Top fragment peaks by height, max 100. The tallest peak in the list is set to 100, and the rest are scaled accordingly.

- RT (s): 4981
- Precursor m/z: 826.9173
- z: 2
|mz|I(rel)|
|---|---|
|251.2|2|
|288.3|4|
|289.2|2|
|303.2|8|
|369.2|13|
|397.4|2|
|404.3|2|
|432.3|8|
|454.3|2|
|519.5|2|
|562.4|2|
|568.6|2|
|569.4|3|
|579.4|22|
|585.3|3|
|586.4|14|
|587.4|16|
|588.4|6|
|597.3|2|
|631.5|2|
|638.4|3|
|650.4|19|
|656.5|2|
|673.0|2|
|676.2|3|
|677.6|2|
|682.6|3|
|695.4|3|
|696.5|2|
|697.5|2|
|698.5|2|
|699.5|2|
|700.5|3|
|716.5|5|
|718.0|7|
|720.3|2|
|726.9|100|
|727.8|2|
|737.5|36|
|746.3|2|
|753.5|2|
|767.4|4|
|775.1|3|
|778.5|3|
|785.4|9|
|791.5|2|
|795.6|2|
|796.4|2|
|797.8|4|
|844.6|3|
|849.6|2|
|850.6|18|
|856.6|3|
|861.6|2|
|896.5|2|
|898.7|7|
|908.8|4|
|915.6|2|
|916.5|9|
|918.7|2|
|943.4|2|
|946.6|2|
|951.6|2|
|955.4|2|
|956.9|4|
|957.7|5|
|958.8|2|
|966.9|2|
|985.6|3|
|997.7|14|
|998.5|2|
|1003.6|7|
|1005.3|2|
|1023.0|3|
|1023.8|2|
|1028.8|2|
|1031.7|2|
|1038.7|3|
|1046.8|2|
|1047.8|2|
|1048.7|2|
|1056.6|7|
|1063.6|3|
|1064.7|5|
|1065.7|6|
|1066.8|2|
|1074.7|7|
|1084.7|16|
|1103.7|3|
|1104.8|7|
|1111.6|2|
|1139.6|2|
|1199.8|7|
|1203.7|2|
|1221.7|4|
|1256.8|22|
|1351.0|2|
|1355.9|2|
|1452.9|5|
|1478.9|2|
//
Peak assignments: 303.2 = y2, 432.3 = y3, 579.4 = y4, 650.4 = y5, 737.5 = y6, 850.6 = y7, 997.7 = y8, 1084.7 = y9, 1199.8 = y10, 1256.8 = y11, 1355.9 = y12, 1452.9 = y13, 726.9 = y13++, 397.4 = b4, 454.3 = b5, 569.4 = b6, 656.5 = b7, 916.5 = b9, 1003.6 = b10, 1074.7 = b11, 1221.7 = b12, 638.4 = b7-H2O, 785.4 = b8-H2O, 985.6 = b10-H2O, 1056.6 = b11-H2O, 1203.7 = b12-H2O, 998.5 = y8 iso1
Peptide matches:
#1 SLPVGDSFLSAFEQR (confidence 99%)
Modified residues: none; Matched intensity: 59%; Bonds covered: 12 of 14; Observed mass: 1651.820 Da; Residues the ladder does not order: S1-L2, Q14-R15

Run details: This sample is of Ovis aries origin. The sample: strain: Ile-de-France; material: granulosa cells from preovulatory follicles; fraction: gel band 3. The proteins underwent trypsin digestion. Mass spectrometer: LTQ Orbitrap Velos. Expect fragment mass errors of up to 0.5 m/z.